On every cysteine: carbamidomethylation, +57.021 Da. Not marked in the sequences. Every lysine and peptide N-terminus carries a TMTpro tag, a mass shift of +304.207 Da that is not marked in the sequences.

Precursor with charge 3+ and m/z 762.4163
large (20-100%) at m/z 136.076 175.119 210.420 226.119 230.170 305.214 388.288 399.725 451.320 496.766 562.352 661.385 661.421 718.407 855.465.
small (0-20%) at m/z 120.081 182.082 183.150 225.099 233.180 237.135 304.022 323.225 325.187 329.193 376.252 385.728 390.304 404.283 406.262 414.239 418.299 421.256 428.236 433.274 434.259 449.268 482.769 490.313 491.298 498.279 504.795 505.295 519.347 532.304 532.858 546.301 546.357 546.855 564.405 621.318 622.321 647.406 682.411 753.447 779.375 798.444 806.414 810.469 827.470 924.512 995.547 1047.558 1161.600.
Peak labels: 175.12 y1 +R | 421.26 y3 +FV | 806.41 y7 | 1047.56 y9 +LQ | 1161.60 y10 +N | 449.27 b2 +GS | 562.35 b3 +L | 661.42 b4 +V | 120.08 immonium F | 305.21 whole tag
What it could be:
1. GSLVPASHANLQAAQDFVR: 0.90
Modifications: only the fixed ones; Calculated mass: 2284.2249 Da; Precursor error: +1.0 ppm; Intensity explained: 22%; Cleavages seen: 8 of 18; Protein match: Inter-alpha-trypsin inhibitor heavy chain H1 (Itih1, B2RYM3); Protein positions: 336-354; Order not shown by the fragments: G1-S2, P5-A9, L11-Q12, A13-D16, F17-V18

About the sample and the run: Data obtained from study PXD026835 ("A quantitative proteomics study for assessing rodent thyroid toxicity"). The biological material was derived from Rattus norvegicus. Male Wistar rats were fed the direct thyroid toxicant propylthiouracil or the indirect toxicant phenytoin at two doses for 2 or 4 weeks, or 4 weeks plus 2 weeks recovery, with vehicle-diet controls, to study thyroid toxicity by multi-omics. Liver and thyroid proteomes were measured in TMTpro 16-plex mixes, each combining treatment groups, controls and a pooled reference. The runs here are the two fractions of one liver TMT mix. Tissue lysed in RIPA buffer with inhibitors; SP3 digestion with trypsin; TMTpro 16-plex labelling; two fractions; nano-LC (UltiMate 3000, NanoMate ESI) on Q Exactive HF, top-15 data-dependent acquisition. Recorded for this sample: strain: Wistar (RjHan:WI), male; material: liver; fraction: 1. Protease: trypsin. Spectra were recorded on Q Exactive HF using HCD fragmentation.